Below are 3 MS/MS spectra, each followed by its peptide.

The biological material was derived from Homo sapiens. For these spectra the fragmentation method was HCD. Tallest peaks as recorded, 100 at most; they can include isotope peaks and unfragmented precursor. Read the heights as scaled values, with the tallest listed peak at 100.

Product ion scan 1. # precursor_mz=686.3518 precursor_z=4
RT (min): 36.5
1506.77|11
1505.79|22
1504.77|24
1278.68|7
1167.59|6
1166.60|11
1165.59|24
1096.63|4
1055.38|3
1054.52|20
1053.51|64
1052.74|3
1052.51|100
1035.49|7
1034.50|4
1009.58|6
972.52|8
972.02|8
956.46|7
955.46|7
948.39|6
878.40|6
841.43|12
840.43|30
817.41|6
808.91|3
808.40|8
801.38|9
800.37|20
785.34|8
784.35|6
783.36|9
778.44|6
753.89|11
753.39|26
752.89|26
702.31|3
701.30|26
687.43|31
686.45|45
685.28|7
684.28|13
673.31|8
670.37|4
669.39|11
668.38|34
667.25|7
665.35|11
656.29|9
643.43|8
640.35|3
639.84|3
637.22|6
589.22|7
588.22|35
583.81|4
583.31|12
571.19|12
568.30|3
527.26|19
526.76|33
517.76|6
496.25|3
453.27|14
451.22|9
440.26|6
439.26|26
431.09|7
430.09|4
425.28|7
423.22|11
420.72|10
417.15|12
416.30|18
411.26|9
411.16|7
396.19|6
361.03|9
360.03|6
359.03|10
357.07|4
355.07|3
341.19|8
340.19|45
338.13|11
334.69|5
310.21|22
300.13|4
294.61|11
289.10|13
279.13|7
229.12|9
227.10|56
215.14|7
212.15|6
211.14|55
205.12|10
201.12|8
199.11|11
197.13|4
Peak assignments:
416.30,y3 +LKR
668.38,y5 +HD
334.69,y5++
840.43,y7 +GD
420.72,y7++
955.46,y8 +D
1052.51,y9 +P
526.76,y9++
1165.59,y10 +L
583.31,y10++
1278.68,y11 +I
639.84,y11++
1504.77,y13 +PE
752.89,y13++
817.41,y14++ +E
972.02,y17++ +PIV
289.10,b2 +C[Carbamidomethyl]Q
417.15,b3 +Q
588.22,b5 +NG
701.30,b6 +I
800.37,b7 +V
1034.50,y9-H2O
1035.49,y9-NH3
517.76,y9-H2O++
808.40,y14-H2O++
571.19,b5-NH3
684.28,b6-NH3
673.31,a6
197.13,internal VP
199.11,internal EP-CO
201.12,internal VE-CO
211.14,internal PI
227.10,internal EP
229.12,internal VE
300.13,internal QNG
310.21,internal IVP
340.19,internal PEI
439.26,internal PIVE
453.27,internal PEIL
637.22,internal PDGDHD
665.35,internal PIVEPE
212.15,internal PI iso1
341.19,internal PEI iso1
440.26,internal PIVE iso1
527.26,y9++ iso1
583.81,y10++ iso1
589.22,b5 iso1
685.28,b6-NH3 iso1
702.31,b6 iso1
753.39,y13++ iso1
753.89,y13++ iso2
801.38,b7 iso1
808.91,y14-H2O++ iso1
841.43,y7 iso1
956.46,y8 iso1
972.52,y17++ iso1
1053.51,y9 iso1
1054.52,y9 iso2
1166.60,y10 iso1
1505.79,y13 iso1
Sequence: C[Carbamidomethyl]QQNGIVPIVEPEILPDGDHDLKR
How sure: very strong
Alternative assignments: -
Molecular formula: C118H192N34O39S
Precursor error: -0.9 ppm

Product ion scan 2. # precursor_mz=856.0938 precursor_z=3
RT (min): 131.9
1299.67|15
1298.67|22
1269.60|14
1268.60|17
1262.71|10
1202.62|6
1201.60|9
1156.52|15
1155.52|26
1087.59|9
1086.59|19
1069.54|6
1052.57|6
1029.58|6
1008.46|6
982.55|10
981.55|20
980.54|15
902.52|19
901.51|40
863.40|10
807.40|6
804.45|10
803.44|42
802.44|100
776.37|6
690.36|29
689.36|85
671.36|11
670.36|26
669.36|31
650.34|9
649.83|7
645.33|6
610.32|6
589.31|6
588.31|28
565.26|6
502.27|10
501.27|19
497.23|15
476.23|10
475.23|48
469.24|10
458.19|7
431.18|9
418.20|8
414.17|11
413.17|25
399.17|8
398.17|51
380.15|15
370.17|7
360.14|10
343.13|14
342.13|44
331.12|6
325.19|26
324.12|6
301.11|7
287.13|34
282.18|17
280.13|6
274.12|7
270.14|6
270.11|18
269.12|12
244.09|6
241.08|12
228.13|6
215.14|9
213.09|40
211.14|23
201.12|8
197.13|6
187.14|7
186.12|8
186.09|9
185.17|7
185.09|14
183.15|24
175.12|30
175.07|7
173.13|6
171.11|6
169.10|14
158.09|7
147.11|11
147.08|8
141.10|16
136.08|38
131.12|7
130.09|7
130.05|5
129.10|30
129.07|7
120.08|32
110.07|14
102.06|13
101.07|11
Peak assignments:
175.12,y1 +R
418.20,y3 +NE
475.23,y4 +G
588.31,y5 +I
689.36,y6 +T
802.44,y7 +I
901.51,y8 +V
1086.59,y10 +GQ
1298.67,y12 +PD
649.83,y12++
776.37,b8
863.40,b9 +S
1155.52,b11 +YE
1268.60,b12 +L
158.09,y1-NH3
287.13,y2-NH3
458.19,y4-NH3
1008.46,b10-H2O
147.08,internal SS-CO
171.11,internal IG
175.07,internal SS
183.15,internal LP-CO
185.09,internal PD-CO
186.09,internal GQ
187.14,internal IT-CO
197.13,internal IT-H2O
211.14,internal LP
213.09,internal PD
215.14,internal IT
228.13,internal QV
244.09,internal NE
270.11,internal PDG
301.11,internal DGQ
398.17,internal PDGQ
497.23,internal PDGQV
610.32,internal PDGQVI
101.07,imm Q
102.06,imm E
136.08,imm Y
399.17,internal PDGQ iso1
476.23,y4 iso1
589.31,y5 iso1
650.34,y12++ iso1
690.36,y6 iso1
803.44,y7 iso1
804.45,y7 iso2
902.52,y8 iso1
1087.59,y10 iso1
1156.52,b11 iso1
1269.60,b12 iso1
1299.67,y12 iso1
Sequence: ASSSSVEKSYELPDGQVITIGNER
How sure: very strong
Alternative assignments: -
Molecular formula: C108H176N30O42
Precursor error: +1.5 ppm
Protein match: Putative beta-actin-like protein 3 (POTEKP, Q9BYX7)

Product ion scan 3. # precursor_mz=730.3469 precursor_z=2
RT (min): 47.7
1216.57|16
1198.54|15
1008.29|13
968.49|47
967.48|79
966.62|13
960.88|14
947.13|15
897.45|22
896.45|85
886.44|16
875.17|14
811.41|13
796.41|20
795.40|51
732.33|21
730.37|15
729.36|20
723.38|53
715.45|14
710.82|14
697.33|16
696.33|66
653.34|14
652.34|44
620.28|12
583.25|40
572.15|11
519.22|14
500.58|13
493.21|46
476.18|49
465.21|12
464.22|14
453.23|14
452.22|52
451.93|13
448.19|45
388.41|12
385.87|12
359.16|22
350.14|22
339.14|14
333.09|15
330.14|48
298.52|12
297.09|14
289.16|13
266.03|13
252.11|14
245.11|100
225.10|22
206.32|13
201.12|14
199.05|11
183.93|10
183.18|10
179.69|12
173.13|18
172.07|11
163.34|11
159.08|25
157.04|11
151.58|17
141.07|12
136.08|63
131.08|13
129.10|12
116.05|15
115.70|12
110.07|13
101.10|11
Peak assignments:
245.11,y2 +PE
359.16,y3 +N
583.25,y5 +SH
696.33,y6 +I
795.40,y7 +V
896.45,y8 +T
967.48,y9 +A
159.08,b2 +AS
330.14,b4 +GN
493.21,b5 +Y
141.07,b2-H2O
476.18,b5-NH3
1198.54,b12-NH3
131.08,a2
465.21,a5
172.07,internal GN
173.13,internal TV-CO
201.12,internal TV
225.10,internal SH
252.11,internal HN
339.14,internal SHN
452.22,internal ISHN
110.07,imm H
136.08,imm Y
453.23,internal ISHN iso1
697.33,y6 iso1
796.41,y7 iso1
897.45,y8 iso1
968.49,y9 iso1
Sequence: ASGNYATVISHNPE
How sure: very strong
Alternative assignments: -
Molecular formula: C62H94N18O23
Precursor error: +3.6 ppm
Protein match: Large ribosomal subunit protein uL2 (RPL8, P62917)